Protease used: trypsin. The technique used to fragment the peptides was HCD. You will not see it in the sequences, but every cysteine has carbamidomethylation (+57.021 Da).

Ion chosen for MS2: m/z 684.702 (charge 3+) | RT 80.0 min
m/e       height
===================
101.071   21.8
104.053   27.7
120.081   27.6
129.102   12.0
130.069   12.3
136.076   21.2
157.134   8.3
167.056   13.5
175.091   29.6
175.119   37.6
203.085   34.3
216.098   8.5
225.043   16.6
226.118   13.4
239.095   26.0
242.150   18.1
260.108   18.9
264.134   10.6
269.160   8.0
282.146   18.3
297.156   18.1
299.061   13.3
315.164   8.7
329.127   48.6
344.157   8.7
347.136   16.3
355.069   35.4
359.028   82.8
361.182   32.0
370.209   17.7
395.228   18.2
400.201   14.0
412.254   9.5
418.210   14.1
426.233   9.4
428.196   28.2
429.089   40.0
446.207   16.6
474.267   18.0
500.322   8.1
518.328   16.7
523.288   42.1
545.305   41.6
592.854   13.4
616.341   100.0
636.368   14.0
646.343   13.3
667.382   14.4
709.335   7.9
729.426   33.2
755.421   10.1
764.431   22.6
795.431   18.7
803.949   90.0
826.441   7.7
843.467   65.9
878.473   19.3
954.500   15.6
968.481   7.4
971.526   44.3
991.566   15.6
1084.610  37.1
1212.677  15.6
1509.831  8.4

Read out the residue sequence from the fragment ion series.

With a charge of 3+, the precursor at m/z 684.702 amounts to 2051.084 Da as a neutral molecule.

y-ion series, C-terminus onward, starting at 19.018 (water plus a proton):
y1 175.119: +156.101 = R
y? 361.182: +186.063 = a gap (could be W, or A + D, or E + G, in either order)
y? 474.267: +113.085 = L/I
y? 545.305: +71.038 = A
y? 616.341: +71.036 = A
y? 729.426: +113.085 = L/I
y? 843.467: +114.041 = N
y? 971.526: +128.059 = Q
y? 1084.610: +113.084 = L/I
y? 1212.677: +128.067 = Q
y? 1509.831: +297.154 = an open gap
Gap between the last y ion and the whole peptide (MH+): 542.26 = an open gap

b series, N-terminal end first, starting from the mass of a proton (1.007):
b2 203.085: +202.078 = a gap (could be A + M, or D + S, or T + T, in either order)
b3 260.108: +57.023 = G
b4 347.136: +87.028 = S
b5 446.207: +99.071 = V
b? 968.481: +522.274 = an open gap

From b 446.207, y 1509.831 and the neutral mass: 97.06 = P

Combined: <gap 202.078>GSVP<gap 297.154>QLQNLAAL<gap 186.063>R. These steps give only the mass of each gap. L = Leu or Ile.

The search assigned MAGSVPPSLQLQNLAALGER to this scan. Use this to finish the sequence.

Gap 202.078 -> MA (202.078)
Gap 297.154 -> PSL (297.169)
Gap 186.063 -> GE (186.064)
Its calculated mass is 2051.083 Da, and the precursor gives 2051.084.

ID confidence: 99%
Marked peaks: 101.071 -> imm. Q | 104.053 -> imm. M | 175.091 -> a2 | 175.119 -> y1 | 203.085 -> b2 | 216.098 -> int AGS | 242.150 -> int LQ | 260.108 -> b3 | 264.134 -> int PPS-H2O | 282.146 -> int PPS | 315.164 -> int AGSV | 329.127 -> b4-H2O | 344.157 -> y3-NH3 | 347.136 -> b4 | 361.182 -> y3 | 370.209 -> int QLQ | 395.228 -> int PPSL | 418.210 -> a5 | 426.233 -> int PSLQ | 428.196 -> b5-H2O | 446.207 -> b5 | 474.267 -> y4 | 523.288 -> int PPSLQ | 545.305 -> y5 | 616.341 -> y6 | 636.368 -> int PPSLQL | 709.335 -> b8-H2O | 729.426 -> y7 | 755.421 -> y14²⁺ | 795.431 -> y15-NH3²⁺ | 803.949 -> y15²⁺ | 826.441 -> y8-NH3 | 843.467 -> y8 | 954.500 -> y9-NH3 | 968.481 -> b10 | 971.526 -> y9 | 1084.610 -> y10 | 1212.677 -> y11 | 1509.831 -> y14